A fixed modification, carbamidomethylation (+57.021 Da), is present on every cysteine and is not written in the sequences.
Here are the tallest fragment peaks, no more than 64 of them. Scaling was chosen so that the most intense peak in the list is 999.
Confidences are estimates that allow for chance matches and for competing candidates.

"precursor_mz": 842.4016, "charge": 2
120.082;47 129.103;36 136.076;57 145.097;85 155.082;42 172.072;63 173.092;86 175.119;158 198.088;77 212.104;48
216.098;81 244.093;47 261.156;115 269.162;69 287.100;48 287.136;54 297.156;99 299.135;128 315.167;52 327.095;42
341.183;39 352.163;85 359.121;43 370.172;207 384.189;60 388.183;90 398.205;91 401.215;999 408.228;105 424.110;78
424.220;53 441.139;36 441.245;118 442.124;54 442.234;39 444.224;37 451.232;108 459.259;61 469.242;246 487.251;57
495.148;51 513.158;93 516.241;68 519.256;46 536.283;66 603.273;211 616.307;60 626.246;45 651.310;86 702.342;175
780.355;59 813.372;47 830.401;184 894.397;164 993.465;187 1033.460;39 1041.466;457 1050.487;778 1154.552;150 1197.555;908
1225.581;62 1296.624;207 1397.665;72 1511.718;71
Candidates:
1) ATGGTVFGYQVSDPER: 99%
Modifications: none
Elemental formula: C73H110N20O26
Theoretical neutral mass: 1682.7900 Da
Precursor error: -0.8 ppm
Share of listed intensity explained: 67%
Backbone bonds with an ion: 12 of 15
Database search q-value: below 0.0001
Species: Paracoccus denitrificans
Observed mass: 1682.789 Da
Labelled peaks: 401.215 y3+, 1197.555 y10+, 1050.487 y9+, 469.242 b6-H2O+, 603.273 y5+, 370.172 b5-H2O+, 1296.624 y11+, 993.465 y8+, 830.401 y7+, 702.342 y6+, 175.119 y1+, 297.156 internal-QVS-H2O, 388.183 b5+, 173.092 b2+, 145.097 a2+, 216.098 internal-TGG, 198.088 internal-TGG-H2O, 1397.665 y12+, 1511.718 y14+, 516.241 y4+, 459.259 a6+, 384.189 y3-NH3+, 616.307 b7-H2O+, 136.076 imm. Y, 487.251 b6+, 287.136 b4+, 315.167 internal-QVS, 212.104 b3-H2O+, 813.372 y7-NH3+, 120.082 imm. F, 155.082 b2-H2O+, 1033.460 y9-NH3+

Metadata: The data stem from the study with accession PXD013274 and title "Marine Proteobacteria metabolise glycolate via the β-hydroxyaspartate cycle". The sample derives from Paracoccus denitrificans PD1222. Conditions of this sample: strain: PD1222; material: cells; time: mid-exponential phase; extract: SDS lysate, tryptic peptides (SP3). Digest: trypsin. Instrument of acquisition: Q Exactive.